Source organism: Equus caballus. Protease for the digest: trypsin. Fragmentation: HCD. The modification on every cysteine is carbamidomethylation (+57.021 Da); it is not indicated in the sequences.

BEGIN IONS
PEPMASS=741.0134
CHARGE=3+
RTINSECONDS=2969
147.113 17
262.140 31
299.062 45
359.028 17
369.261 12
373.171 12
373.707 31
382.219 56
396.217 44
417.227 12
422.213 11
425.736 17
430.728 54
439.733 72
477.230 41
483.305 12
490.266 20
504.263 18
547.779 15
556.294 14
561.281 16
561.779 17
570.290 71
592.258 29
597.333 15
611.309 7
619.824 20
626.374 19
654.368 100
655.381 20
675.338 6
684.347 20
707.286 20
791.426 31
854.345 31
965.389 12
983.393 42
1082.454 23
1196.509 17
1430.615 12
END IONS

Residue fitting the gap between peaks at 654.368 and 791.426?
The difference is 137.058, which corresponds to histidine (H), residue mass 137.059.

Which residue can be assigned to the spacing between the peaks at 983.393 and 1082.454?
Observed 99.061, residue mass 99.068, matched to valine (V).

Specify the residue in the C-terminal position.
K (lysine).

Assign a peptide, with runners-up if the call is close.
RIVNNGHSFNVEFDDSQDK (prob. 99%)

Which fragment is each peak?
147.113 → y(1)
262.140 → y(2)
369.261 → b(3)
373.171 → y(3)-NH3
396.217 → b(7)^2+
430.728 → b(8)-H2O^2+
439.733 → b(8)^2+
477.230 → y(4)
483.305 → b(4)
504.263 → b(9)-H2O^2+
561.281 → b(10)-H2O^2+
561.779 → b(10)-NH3^2+
570.290 → b(10)^2+
592.258 → y(5)
611.309 → b(11)-NH3^2+
619.824 → b(11)^2+
626.374 → a(6)
654.368 → b(6)
675.338 → b(12)-H2O^2+
684.347 → b(12)^2+
707.286 → y(6)
791.426 → b(7)
854.345 → y(7)
965.389 → y(8)-H2O
983.393 → y(8)
1082.454 → y(9)
1196.509 → y(10)
1430.615 → y(12)

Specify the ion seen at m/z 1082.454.
m/z 1082.454 represents y(9), namely the last 9 residues (VEFDDSQDK), charge 1+.

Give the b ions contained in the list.
b3, b4, b6, b7, b8, b10, b11 and b12.